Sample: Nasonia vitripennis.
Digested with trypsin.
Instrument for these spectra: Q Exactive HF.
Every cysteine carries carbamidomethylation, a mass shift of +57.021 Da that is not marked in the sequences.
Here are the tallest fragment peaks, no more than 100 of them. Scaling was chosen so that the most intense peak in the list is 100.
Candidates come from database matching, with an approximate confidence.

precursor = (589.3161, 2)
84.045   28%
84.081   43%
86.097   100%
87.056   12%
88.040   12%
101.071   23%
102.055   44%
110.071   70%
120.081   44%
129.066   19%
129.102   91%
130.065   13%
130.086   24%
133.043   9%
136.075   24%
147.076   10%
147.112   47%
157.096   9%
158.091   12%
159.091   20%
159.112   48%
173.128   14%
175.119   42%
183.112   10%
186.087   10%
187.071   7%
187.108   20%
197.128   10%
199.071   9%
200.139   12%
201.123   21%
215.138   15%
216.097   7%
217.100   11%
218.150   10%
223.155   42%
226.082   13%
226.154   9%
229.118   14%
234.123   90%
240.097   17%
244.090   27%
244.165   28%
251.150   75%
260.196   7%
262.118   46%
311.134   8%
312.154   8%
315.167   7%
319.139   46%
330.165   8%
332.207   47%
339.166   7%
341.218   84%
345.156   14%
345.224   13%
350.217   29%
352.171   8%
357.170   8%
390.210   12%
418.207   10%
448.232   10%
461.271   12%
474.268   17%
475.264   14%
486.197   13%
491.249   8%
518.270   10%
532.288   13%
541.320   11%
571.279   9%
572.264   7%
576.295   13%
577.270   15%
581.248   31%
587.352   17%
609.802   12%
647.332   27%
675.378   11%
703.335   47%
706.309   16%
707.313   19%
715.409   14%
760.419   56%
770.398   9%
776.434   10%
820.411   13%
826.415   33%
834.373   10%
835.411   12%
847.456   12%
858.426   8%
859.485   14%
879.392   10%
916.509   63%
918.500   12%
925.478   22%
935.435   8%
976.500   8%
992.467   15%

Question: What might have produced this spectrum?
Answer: NFGVLADAKDK - confident, 99%

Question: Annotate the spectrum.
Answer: immonium K-NH3 = 84.081, immonium L/I = 86.097, a1 = 87.056, immonium D = 88.040, immonium F = 120.081, y1-H2O = 129.102, y1-NH3 = 130.086, y1 = 147.112, a2 = 234.123, b2 = 262.118, y6-H2O^2 = 315.167, b3 = 319.139, GVLA internal = 341.218, a4 = 390.210, b4 = 418.207, y4 = 461.271, y10^2 = 532.288, y5 = 576.295, y6 = 647.332, y7 = 760.419, y8 = 859.485, y9 = 916.509

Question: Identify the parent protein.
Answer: Apoptosis inhibitor 5 (A0A7M7Q944), residues 12 to 22.

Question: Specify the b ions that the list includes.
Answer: b2, b3 and b4.

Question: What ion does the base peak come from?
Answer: m/z 86.097 is assigned as immonium L/I, that is, the immonium ion of leucine or isoleucine.

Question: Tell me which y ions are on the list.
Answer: y1, y4, y5, y6, y7, y8, y9 and y10.